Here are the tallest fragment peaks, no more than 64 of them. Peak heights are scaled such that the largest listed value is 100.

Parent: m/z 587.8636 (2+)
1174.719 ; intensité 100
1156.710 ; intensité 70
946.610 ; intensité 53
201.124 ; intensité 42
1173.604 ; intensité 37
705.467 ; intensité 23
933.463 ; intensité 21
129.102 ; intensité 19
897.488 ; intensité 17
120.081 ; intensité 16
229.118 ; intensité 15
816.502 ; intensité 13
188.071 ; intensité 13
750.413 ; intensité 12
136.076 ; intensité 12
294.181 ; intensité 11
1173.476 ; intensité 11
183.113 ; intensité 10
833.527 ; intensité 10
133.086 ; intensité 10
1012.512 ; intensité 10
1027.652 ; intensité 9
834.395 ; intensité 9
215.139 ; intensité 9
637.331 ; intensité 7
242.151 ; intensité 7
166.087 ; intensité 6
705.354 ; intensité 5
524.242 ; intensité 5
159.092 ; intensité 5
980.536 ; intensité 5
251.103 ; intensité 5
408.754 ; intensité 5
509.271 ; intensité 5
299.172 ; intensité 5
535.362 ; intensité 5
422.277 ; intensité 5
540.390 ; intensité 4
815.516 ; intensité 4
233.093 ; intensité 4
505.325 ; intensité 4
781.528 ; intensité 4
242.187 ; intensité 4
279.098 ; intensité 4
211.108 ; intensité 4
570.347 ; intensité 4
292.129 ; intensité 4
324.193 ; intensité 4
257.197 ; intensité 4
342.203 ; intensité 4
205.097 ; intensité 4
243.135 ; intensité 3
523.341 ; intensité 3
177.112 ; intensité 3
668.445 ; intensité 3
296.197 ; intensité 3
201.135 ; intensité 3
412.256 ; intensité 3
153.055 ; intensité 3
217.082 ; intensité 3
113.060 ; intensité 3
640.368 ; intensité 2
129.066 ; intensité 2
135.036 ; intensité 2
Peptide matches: {"EVIQGLLKKF": 0.99}
Monoisotopic mass: 1173.7121 Da; Precursor error: +0.4 ppm; Explained intensity: 47%; Backbone bonds with an ion: 8 of 9; Protein: Ras association domain-containing protein 5 (RASSF5, Q8WWW0); Protein positions: 300-309; Observed mass: 1173.713 Da; Order taken from the database: G5-L6
Labelled peaks: 120.081 Imm-F; 166.087 y(1); 201.124 a(2); 211.108 b(2)-H2O; 229.118 b(2); 294.181 y(2); 299.172 internal IQG; 324.193 b(3)-H2O; 342.203 b(3); 408.754 y(7)-NH3 2+; 412.256 internal IQGL; 422.277 y(3); 505.325 b(9) 2+; 509.271 b(5)-H2O; 523.341 y(9) 2+; 535.362 y(4); 640.368 b(6); 705.467 y(6); 816.502 y(7)-NH3; 833.527 y(7); 946.610 y(8); 1174.719 p
Likely co-fragmented peptide: YDFLIREGY, 2+, precursor 588.29. Ions: 279.098 b(2); 637.331 y(5); 750.413 y(6); 897.488 y(7); 1012.512 y(8)

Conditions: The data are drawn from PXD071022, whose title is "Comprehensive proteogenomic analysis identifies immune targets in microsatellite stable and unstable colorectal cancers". Sample from Homo sapiens. There was no protease digestion in this experiment. Spectra from Orbitrap Ascend.